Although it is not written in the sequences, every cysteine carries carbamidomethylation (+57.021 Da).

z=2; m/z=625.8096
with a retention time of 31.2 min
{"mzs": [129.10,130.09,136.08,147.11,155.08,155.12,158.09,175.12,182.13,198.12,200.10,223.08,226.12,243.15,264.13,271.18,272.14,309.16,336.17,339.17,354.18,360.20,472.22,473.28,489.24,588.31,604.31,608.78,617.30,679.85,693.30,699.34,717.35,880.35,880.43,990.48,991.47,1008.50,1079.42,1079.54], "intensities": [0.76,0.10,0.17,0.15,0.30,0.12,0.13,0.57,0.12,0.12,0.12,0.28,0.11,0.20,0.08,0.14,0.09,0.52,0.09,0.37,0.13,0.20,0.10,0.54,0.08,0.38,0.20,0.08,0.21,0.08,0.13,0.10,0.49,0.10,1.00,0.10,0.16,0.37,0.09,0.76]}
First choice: (+43.01)-KAQYEDIANR (almost certain, 99%)
PTMs: carbamylation on the N-terminus
Formula: C52H83N17O19
Theoretical neutral mass: 1249.6051 Da
Matched intensity: 35%
Bonds covered: 6 of 9
Residues the ladder does not order: K1-A2, Q3-Y4, A8-N9
Ion assignments: 175.12 -> y1, 473.28 -> y4, 717.35 -> y6, 588.31 -> y5, 617.30 -> precursor-NH3++, 360.20 -> y3, 243.15 -> b2, 136.08 -> imm. Y, 354.18 -> b3-NH3, 158.09 -> y1-NH3, 200.10 -> internal-AQ, 226.12 -> b2-NH3, 699.34 -> y6-H2O, 272.14 -> y2-NH3

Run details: The biological material was derived from Homo sapiens. Fragmentation: HCD.